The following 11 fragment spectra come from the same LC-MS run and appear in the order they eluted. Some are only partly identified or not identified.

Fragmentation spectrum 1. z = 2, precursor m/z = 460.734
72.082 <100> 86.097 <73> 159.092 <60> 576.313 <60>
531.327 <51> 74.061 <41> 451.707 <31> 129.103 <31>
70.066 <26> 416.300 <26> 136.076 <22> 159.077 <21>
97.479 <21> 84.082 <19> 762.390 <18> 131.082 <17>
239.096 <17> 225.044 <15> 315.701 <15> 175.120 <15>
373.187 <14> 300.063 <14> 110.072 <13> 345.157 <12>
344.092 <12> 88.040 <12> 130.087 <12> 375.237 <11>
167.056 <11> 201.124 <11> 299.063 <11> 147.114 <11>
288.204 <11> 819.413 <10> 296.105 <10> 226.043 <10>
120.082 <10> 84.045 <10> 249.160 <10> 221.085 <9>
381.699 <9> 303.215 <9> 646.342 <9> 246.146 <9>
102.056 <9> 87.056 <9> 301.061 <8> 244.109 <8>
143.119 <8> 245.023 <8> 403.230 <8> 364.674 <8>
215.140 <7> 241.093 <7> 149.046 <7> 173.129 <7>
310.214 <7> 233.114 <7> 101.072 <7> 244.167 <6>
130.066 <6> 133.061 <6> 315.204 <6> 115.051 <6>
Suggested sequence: TGWNSVTR - strong
Share of listed intensity explained: 37%
Backbone bonds with an ion: 5 of 7
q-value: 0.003
Identified fragments: 72.082 [Imm-V]; 74.061 [a1]; 87.056 [Imm-N]; 131.082 [a2]; 159.077 [b2]; 159.092 [Imm-W]; 175.120 [y1]; 345.157 [b3]; 373.187 [y6-17^2]; 375.237 [y3]; 381.699 [y6^2]; 576.313 [y5]; 762.390 [y6]; 819.413 [y7]

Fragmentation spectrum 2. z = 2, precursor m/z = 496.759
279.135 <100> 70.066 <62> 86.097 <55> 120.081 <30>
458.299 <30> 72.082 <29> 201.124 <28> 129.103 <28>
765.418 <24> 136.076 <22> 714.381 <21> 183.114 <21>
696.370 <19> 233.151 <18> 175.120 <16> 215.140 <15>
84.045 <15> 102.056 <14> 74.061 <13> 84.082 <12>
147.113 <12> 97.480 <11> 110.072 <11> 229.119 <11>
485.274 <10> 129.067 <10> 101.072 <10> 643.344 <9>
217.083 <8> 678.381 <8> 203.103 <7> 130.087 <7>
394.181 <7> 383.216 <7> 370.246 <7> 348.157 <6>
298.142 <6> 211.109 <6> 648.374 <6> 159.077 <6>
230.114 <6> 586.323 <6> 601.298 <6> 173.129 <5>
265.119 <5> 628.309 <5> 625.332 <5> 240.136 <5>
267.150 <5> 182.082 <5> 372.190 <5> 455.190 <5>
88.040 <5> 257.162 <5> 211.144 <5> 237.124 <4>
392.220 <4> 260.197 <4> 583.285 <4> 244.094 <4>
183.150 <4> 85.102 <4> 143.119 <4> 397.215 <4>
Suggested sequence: AGTDQKLPY - very strong
Share of listed intensity explained: 48%
Backbone bonds with an ion: 6 of 8
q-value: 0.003
Identified fragments: 70.066 [Imm-P]; 74.061 [Imm-T]; 84.045 [Imm-Q-17]; 84.082 [Imm-K-17]; 86.097 [Imm-L/I]; 88.040 [Imm-D]; 101.072 [a2]; 129.067 [b2]; 136.076 [Imm-Y]; 182.082 [y1]; 230.114 [b3]; 279.135 [y2]; 370.246 [QKL internal]; 372.190 [DQK internal]; 392.220 [y3]; 397.215 [b8-18^2]; 455.190 [b5-18]; 485.274 [DQKL internal]; 583.285 [b6-18]; 601.298 [b6]; 648.374 [y5]; 696.370 [b7-18]; 714.381 [b7]

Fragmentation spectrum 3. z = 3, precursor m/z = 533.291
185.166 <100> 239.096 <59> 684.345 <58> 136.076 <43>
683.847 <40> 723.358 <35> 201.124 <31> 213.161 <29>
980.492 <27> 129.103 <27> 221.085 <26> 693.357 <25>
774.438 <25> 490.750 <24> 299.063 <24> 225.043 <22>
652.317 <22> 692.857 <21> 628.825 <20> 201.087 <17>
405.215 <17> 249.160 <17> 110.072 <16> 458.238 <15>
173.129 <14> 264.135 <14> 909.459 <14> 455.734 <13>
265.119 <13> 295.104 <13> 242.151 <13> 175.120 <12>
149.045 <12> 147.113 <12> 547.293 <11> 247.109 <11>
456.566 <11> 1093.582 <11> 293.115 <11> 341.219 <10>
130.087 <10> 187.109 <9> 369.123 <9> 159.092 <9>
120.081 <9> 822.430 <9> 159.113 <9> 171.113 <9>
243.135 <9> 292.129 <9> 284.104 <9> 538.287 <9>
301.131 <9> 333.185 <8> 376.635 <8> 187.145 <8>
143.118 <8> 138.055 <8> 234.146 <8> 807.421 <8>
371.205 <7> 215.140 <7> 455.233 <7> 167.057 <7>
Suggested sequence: VIQYLASVAGHSHSK selected as M+1 - very strong
Share of listed intensity explained: 63%
Backbone bonds with an ion: 12 of 14
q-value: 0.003
Identified fragments: 110.072 [Imm-H]; 129.103 [y1-18]; 130.087 [y1-17]; 136.076 [Imm-Y]; 143.118 [VA-28 internal]; 147.113 [y1]; 159.113 [SV-28 internal]; 171.113 [VA internal]; 185.166 [a2]; 187.109 [SV internal]; 213.161 [b2]; 234.146 [y2]; 242.151 [IQ internal]; 264.135 [QY-28 internal]; 292.129 [QY internal]; 341.219 [b3]; 371.205 [y3]; 405.215 [IQY internal]; 455.233 [y9^2]; 455.734 [y9^2 isotope]; 458.238 [y4]; 490.750 [y10^2]; 538.287 [y11-18^2]; 547.293 [y11^2]; 628.825 [y12^2]; 652.317 [y6]; 683.847 [y13-18^2]; 684.345 [y13-17^2]; 692.857 [y13^2]; 693.357 [y13^2 isotope]; 723.358 [y7]; 822.430 [y8]; 909.459 [y9]; 980.492 [y10]; 1093.582 [y11]

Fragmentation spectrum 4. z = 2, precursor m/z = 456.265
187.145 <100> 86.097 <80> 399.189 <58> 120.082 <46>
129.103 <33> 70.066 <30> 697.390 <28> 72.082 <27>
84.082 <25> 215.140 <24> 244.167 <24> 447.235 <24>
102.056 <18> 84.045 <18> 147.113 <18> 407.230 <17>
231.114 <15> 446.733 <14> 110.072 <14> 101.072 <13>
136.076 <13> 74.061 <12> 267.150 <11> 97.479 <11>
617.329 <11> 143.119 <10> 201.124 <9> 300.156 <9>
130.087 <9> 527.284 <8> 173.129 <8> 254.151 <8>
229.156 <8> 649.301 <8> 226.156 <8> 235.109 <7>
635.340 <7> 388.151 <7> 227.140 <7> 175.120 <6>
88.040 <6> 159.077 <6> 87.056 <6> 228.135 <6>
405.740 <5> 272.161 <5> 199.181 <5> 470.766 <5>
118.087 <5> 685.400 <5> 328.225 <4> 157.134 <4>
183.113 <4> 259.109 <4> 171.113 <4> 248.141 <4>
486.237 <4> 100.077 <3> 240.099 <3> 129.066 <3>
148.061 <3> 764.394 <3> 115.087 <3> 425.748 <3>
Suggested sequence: TLGIKPPGE - very strong
Share of listed intensity explained: 52%
Backbone bonds with an ion: 6 of 8
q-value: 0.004
Identified fragments: 70.066 [Imm-P]; 74.061 [a1]; 84.045 [Imm-E-18]; 84.082 [Imm-K-17]; 86.097 [Imm-L/I]; 102.056 [Imm-E]; 143.119 [LG-28 internal]; 148.061 [y1]; 171.113 [LG internal]; 187.145 [a2]; 215.140 [b2]; 226.156 [KP internal]; 244.167 [a3]; 254.151 [b3-18]; 272.161 [b3]; 399.189 [y4]; 405.740 [y8^2]; 527.284 [y5]; 697.390 [y7]

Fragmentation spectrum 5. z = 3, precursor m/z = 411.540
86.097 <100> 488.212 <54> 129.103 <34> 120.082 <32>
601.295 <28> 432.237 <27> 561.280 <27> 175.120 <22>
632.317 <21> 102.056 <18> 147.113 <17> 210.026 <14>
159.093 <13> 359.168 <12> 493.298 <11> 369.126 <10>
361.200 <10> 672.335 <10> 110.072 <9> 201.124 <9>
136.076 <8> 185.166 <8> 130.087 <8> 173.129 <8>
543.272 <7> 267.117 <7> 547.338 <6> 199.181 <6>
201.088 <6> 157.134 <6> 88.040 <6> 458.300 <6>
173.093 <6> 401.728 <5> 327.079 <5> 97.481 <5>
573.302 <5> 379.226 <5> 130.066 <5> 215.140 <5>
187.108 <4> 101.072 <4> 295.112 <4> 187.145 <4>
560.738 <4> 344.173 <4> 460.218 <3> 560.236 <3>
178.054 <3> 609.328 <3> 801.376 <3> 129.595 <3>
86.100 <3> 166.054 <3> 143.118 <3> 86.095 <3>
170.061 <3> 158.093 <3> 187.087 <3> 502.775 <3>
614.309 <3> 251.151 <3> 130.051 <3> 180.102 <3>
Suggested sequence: RSDELAEAWR - very strong
Share of listed intensity explained: 57%
Backbone bonds with an ion: 7 of 9
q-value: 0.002
Identified fragments: 86.097 [Imm-L/I]; 88.040 [Imm-D]; 102.056 [Imm-E]; 158.093 [y1-17]; 159.093 [Imm-W]; 173.093 [AE-28 internal]; 175.120 [y1]; 201.088 [AE internal]; 344.173 [y2-17]; 359.168 [b3]; 361.200 [y2]; 432.237 [y3]; 460.218 [a4]; 488.212 [b4]; 543.272 [y4-18]; 561.280 [y4]; 573.302 [a5]; 601.295 [b5]; 614.309 [y5-18]; 632.317 [y5]; 672.335 [b6]; 801.376 [b7]

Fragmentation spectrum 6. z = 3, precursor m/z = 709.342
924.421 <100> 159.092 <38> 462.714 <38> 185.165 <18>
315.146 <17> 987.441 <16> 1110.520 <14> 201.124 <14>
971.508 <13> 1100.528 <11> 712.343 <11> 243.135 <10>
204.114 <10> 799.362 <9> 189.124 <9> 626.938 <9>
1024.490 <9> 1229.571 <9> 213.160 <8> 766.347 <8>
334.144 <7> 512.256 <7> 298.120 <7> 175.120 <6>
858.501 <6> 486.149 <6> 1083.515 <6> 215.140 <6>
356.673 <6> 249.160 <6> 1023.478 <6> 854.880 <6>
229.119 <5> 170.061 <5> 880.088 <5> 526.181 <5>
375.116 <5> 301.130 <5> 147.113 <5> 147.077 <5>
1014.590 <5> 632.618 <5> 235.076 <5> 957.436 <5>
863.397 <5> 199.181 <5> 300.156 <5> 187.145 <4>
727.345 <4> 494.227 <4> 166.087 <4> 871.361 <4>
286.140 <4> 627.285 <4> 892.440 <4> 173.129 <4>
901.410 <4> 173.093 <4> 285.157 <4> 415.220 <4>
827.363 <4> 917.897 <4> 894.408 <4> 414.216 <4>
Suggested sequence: VLWQGSDDLSVPDAEHEAR selected as M+2 - very strong
Share of listed intensity explained: 58%
Backbone bonds with an ion: 11 of 18
Identified fragments: 159.092 [Imm-W]; 173.129 [LS-28 internal]; 175.120 [y1]; 185.165 [a2]; 201.124 [LS internal]; 213.160 [b2]; 229.119 [DL internal]; 315.146 [WQ internal]; 356.673 [y6^2]; 375.116 [GSDD internal]; 415.220 [DLSV internal]; 462.714 [y8^2]; 512.256 [y4]; 712.343 [y6]; 799.362 [y15^2]; 827.363 [y7]; 854.880 [y16-17^2]; 863.397 [y16^2]; 901.410 [b8]; 924.421 [y8]; 1023.478 [y9]; 1024.490 [y9 isotope]; 1083.515 [b10-18]; 1110.520 [y10]

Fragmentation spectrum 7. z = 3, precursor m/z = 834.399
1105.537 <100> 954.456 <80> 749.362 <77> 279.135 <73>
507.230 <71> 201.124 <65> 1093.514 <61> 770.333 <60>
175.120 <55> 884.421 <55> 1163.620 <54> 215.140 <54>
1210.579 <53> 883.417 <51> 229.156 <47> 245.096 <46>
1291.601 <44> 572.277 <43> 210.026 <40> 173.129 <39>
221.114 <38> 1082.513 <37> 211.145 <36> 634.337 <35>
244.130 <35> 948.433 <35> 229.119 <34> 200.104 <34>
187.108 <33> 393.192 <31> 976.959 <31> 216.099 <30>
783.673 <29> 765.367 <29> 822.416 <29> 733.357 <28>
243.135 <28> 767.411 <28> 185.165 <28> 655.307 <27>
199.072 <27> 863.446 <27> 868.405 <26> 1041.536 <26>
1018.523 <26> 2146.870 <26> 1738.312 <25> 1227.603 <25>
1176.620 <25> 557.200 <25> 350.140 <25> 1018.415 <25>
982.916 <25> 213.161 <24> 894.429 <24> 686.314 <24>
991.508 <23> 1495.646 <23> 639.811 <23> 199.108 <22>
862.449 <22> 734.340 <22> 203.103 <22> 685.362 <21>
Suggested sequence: TEHSTVDLAQQWDQLDQLAM[+15.9949]R - very strong
Share of listed intensity explained: 36%
Backbone bonds with an ion: 12 of 20
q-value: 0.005
Identified fragments: 175.120 [y1]; 203.103 [a2]; 393.192 [y3]; 634.337 [y5]; 655.307 [b6]; 685.362 [y6-64]; 749.362 [y6]; 765.367 [y12-18^2]; 770.333 [b7]; 862.449 [y7]; 868.405 [b15-17^2]; 883.417 [b8]; 884.421 [b8 isotope]; 954.456 [b9]; 1041.536 [y9-64]; 1082.513 [b10]; 1105.537 [y9]; 1210.579 [b11]; 1291.601 [y10]

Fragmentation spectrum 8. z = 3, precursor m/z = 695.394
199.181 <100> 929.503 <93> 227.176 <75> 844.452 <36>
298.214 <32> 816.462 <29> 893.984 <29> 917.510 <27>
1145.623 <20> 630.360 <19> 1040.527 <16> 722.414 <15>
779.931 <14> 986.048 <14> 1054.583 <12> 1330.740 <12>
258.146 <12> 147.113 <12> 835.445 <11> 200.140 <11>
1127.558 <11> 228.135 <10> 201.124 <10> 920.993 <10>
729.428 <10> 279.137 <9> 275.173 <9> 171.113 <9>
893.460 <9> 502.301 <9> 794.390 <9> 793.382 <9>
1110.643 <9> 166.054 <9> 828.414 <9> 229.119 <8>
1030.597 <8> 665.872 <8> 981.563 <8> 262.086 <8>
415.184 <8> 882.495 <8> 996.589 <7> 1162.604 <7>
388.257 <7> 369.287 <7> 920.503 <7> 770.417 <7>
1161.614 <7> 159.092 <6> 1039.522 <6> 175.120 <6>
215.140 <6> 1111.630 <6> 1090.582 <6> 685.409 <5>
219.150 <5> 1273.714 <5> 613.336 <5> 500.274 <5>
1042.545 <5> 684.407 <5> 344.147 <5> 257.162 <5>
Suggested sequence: LLALEDVGKDLTSVQNLQK - very strong
Share of listed intensity explained: 68%
Backbone bonds with an ion: 15 of 18
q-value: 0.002
Identified fragments: 147.113 [y1]; 199.181 [a2]; 200.140 [VQ-28 internal]; 201.124 [DL-28 internal]; 215.140 [LT internal]; 227.176 [b2]; 228.135 [VQ internal]; 229.119 [DL internal]; 257.162 [y2-18]; 258.146 [y2-17]; 275.173 [y2]; 298.214 [b3]; 344.147 [EDV internal]; 388.257 [y3]; 502.301 [y4]; 613.336 [y5-17]; 630.360 [y5]; 665.872 [y12^2]; 729.428 [y6]; 816.462 [y7]; 893.984 [y16^2]; 917.510 [y8]; 920.503 [y17-18^2]; 920.993 [y17-17^2]; 929.503 [y17^2]; 986.048 [y18^2]; 1030.597 [y9]; 1054.583 [b10]; 1145.623 [y10]; 1273.714 [y11]; 1330.740 [y12]

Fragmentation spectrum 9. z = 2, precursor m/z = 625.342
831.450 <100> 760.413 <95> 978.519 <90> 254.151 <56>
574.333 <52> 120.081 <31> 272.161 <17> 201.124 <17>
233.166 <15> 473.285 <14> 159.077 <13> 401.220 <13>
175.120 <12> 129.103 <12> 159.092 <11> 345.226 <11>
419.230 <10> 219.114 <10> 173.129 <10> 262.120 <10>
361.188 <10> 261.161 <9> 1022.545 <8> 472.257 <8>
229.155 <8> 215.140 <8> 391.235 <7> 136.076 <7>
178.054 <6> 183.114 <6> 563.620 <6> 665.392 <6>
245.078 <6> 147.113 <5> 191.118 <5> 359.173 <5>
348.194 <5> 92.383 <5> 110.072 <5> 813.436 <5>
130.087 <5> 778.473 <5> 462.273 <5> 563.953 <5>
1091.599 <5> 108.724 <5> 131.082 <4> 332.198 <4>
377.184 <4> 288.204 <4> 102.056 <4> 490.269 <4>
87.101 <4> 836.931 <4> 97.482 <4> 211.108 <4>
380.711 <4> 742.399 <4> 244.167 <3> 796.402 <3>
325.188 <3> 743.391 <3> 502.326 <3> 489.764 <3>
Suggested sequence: ASIFAWTQGLR - very strong
Share of listed intensity explained: 81%
Backbone bonds with an ion: 9 of 10
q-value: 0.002
Identified fragments: 120.081 [Imm-F]; 131.082 [a2]; 159.077 [b2]; 159.092 [Imm-W]; 173.129 [SI-28 internal]; 175.120 [y1]; 183.114 [SI-18 internal]; 191.118 [FA-28 internal]; 201.124 [SI internal]; 219.114 [FA internal]; 233.166 [IF-28 internal]; 244.167 [a3]; 254.151 [b3-18]; 261.161 [IF internal]; 272.161 [b3]; 288.204 [y2]; 332.198 [IFA internal]; 345.226 [y3]; 348.194 [SIF internal]; 359.173 [AWT internal]; 380.711 [y6^2]; 391.235 [a4]; 401.220 [b4-18]; 419.230 [b4]; 462.273 [a5]; 472.257 [b5-18]; 473.285 [y4]; 489.764 [y8^2]; 490.269 [b5]; 574.333 [y5]; 742.399 [y6-18]; 743.391 [y6-17]; 760.413 [y6]; 813.436 [y7-18]; 831.450 [y7]; 978.519 [y8]; 1091.599 [y9]

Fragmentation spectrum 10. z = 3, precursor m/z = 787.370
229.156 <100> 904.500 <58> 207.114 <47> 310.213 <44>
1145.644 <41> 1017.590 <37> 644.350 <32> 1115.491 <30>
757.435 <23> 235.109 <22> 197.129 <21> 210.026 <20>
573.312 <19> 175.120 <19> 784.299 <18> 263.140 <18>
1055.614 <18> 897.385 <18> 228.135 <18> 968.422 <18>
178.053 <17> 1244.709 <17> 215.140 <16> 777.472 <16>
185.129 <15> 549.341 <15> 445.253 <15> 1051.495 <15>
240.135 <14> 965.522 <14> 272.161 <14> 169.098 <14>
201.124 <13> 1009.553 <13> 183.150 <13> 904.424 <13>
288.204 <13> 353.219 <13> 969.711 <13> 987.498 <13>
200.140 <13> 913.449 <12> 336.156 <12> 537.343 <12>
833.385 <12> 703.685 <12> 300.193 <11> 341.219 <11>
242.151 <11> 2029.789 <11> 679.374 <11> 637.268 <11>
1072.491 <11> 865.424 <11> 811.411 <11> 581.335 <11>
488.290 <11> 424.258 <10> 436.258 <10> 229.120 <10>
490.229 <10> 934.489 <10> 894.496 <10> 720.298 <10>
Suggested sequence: AYTSQFLALTMFSLM[+15.9949]MSEDR selected as M+2 - weak; or AYTSQFLALTM[+15.9949]FSLMMSEDR selected as M+2 - weak
Identified fragments for the leading candidate: 175.120 [y1]; 207.114 [a2]; 235.109 [b2]; 336.156 [b3]; 637.268 [y5]; 720.298 [y6-64]; 784.299 [y6]; 833.385 [y7-64]; 897.385 [y7]; 904.424 [y15^2]

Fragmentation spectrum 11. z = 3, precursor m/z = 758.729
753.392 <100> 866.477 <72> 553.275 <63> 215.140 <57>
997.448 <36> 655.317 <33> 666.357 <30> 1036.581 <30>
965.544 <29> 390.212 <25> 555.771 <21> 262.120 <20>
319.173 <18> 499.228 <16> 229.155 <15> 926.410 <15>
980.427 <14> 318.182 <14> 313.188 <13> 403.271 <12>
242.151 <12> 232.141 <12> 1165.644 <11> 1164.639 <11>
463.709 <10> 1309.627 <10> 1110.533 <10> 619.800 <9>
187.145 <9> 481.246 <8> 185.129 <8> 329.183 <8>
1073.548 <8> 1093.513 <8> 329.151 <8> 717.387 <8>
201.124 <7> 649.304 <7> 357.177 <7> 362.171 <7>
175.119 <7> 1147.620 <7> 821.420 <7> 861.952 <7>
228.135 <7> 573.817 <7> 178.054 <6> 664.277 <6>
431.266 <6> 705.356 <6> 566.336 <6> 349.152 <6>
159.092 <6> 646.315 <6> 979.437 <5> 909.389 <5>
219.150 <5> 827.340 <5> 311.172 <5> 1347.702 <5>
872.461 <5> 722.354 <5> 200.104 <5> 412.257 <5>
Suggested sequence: FNSPAM[+15.9949]YVAIQAVLSLYASGR - very strong
Share of listed intensity explained: 67%
Backbone bonds with an ion: 17 of 20
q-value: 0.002
Identified fragments: 175.119 [y1]; 185.129 [AI internal]; 200.104 [QA internal]; 201.124 [LS internal]; 232.141 [y2]; 242.151 [IQ internal]; 262.120 [b2]; 313.188 [AIQ internal]; 319.173 [y3]; 349.152 [b3]; 390.212 [y4]; 412.257 [VAIQ internal]; 499.228 [b5-18]; 553.275 [y5]; 573.817 [y11-18^2]; 649.304 [PAM[+15.9949]YVA internal]; 664.277 [b6]; 666.357 [y6]; 753.392 [y7]; 827.340 [b7]; 866.477 [y8]; 909.389 [b8-17]; 926.410 [b8]; 965.544 [y9]; 979.437 [b9-18]; 980.427 [b9-17]; 997.448 [b9]; 1036.581 [y10]; 1093.513 [b10-17]; 1110.533 [b10]; 1147.620 [y11-17]; 1164.639 [y11]; 1165.644 [y11 isotope]; 1309.627 [b12]

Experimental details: Inner skeleton pieces sonicated in urea/bicarbonate, reduced with TCEP, alkylated with iodoacetamide, trypsin digested, desalted on spin columns; label-free nanoLC-MS/MS on a fused silica capillary column with Q Exactive Plus. Conditions of this sample: organism: Montipora capitata; material: skeletal matrix; treatment: non-bleached. Peptides were produced with trypsin as the protease. MS/MS fragmentation: HCD.